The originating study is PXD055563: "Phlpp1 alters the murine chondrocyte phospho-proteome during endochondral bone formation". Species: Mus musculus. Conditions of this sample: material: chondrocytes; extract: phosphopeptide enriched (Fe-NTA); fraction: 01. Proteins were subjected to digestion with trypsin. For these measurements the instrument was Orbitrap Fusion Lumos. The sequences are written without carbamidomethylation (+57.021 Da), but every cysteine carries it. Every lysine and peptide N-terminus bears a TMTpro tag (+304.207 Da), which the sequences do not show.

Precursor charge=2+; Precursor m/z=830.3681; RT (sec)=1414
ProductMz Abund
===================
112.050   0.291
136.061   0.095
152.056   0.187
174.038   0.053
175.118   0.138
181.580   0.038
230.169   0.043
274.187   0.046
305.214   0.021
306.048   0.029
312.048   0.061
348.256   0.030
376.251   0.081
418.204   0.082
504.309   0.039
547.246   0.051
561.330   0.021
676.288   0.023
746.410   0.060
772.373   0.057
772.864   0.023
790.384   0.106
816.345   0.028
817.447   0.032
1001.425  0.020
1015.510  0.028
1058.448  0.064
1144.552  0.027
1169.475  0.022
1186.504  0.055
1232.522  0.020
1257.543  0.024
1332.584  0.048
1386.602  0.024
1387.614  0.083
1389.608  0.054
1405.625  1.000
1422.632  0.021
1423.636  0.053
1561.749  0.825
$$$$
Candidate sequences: {"AQGGQAS(+79.97)EEGADR": "near certain, 99%"}
Mods: phosphorylation on S7 | Formula: C56[13C]7H104N19[15N]2O29P | Calculated mass: 1658.7222 Da | Precursor mass error: -0.3 ppm | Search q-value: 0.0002 | Source protein: Cell growth-regulating nucleolar protein (Lyar, Q08288) | Species: Mus musculus | Precursor neutral mass: 1658.722 Da | Order not fixed by the main ion series: G4-Q5, G10-D12
Fragment ions:
  175.118 y1 +R
  418.204 y4 +GAD
  547.246 y5 +E
  676.288 y6 +E
  376.251 b1 +A
  504.309 b2 +Q
  561.330 b3 +G
  746.410 b5 +GQ
  817.447 b6 +A
  816.345 y8-H3PO4
  1001.425 y10-H3PO4
  1058.448 y11-H3PO4
  1186.504 y12-H3PO4
  1015.510 b8-H3PO4
  1144.552 b9-H3PO4
  348.256 a1
  305.214 tag ion